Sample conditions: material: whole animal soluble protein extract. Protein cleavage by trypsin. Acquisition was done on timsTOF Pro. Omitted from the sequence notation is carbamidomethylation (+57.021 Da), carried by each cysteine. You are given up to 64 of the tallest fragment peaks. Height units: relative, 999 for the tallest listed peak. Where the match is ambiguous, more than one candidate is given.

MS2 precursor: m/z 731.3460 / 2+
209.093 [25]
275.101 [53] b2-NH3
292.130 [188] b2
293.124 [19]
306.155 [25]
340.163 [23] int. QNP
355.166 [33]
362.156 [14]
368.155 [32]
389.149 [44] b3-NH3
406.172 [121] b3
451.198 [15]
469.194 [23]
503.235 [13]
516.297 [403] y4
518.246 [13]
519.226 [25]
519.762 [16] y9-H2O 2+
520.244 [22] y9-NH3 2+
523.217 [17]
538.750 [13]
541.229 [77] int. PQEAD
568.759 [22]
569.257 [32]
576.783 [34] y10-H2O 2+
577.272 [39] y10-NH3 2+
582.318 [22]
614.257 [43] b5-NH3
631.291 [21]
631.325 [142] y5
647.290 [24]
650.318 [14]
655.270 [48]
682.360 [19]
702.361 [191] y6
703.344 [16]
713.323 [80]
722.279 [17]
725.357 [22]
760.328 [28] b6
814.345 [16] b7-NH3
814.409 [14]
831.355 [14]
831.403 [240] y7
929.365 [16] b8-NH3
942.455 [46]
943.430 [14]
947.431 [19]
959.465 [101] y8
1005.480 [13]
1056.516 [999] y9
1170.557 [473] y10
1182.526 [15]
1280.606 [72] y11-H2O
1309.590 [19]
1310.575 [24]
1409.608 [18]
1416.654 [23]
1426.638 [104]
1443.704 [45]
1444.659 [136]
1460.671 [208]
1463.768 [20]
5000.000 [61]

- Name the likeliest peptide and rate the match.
  1) YQNPQEADPLMR	very strong, 99%

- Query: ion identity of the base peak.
  m/z 1056.516 is labelled y9, which refers to the last 9 residues (PQEADPLMR), charge 1+.